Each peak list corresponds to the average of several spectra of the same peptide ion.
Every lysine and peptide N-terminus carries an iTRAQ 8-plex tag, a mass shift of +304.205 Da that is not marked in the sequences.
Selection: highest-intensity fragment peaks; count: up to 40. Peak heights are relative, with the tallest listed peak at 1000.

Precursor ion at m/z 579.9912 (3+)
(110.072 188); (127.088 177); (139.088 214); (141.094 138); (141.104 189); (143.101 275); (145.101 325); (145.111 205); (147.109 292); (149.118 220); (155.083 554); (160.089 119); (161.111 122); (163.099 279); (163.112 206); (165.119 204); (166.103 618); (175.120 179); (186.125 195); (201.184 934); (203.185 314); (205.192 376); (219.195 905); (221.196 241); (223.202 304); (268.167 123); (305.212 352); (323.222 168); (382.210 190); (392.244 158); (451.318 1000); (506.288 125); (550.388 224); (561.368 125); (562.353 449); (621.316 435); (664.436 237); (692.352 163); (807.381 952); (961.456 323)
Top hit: SNDADPGLNVK
Certainty: confident, 99%
Formula: C60[13C]14H124N20[15N]2O25 | Theoretical neutral mass: 1736.9518 Da | Cleavages seen: 9 of 10 | Organism: Escherichia coli | Order not fixed by the main ion series: P6-G7
Peak identities:
451.318 y1
550.388 y2
664.436 y3
392.244 b1
506.288 b2
621.316 b3
692.352 b4
807.381 b5
961.456 b7
268.167 internal PGL
382.210 internal PGLN
305.212 whole tag

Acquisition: Sample: Escherichia coli. MS/MS fragmentation: HCD.